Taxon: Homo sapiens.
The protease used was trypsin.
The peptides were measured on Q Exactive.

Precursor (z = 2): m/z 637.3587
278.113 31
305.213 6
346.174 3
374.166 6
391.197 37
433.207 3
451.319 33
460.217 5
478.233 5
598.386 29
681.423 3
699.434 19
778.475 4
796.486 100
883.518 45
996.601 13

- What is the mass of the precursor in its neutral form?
  Take the m/z, subtract 1.00728, multiply what remains by 2, and you get 1272.703 Da.

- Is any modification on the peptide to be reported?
  Yes, this peptide has a TMTpro tag on K8.

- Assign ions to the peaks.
  y1+ +K[TMTpro] at 451.319; y2+ +F at 598.386; y3+ +T at 699.434; y4+ +P at 796.486; y5+ +S at 883.518; y6+ +L at 996.601; b2+ +NY at 278.113; b3+ +L at 391.197; b4+ +S at 478.233; y3-H2O+ at 681.423; y4-H2O+ at 778.475; b3-NH3+ at 374.166; b4-H2O+ at 460.217; internal PTF at 346.174; internal SPTF at 433.207; whole tag at 305.213

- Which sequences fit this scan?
  NYLSPTFK[TMTpro]
Reliability: high

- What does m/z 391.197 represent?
  m/z 391.197: b3+, the first 3 residues (NYL), charge 1+.

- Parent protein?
  UDP-glucose:glycoprotein glucosyltransferase 1 (UGGT1, Q9NYU2), residues 1293 to 1300 (other genes whose proteins hold it: 1).

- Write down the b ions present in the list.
  b2, b3 and b4.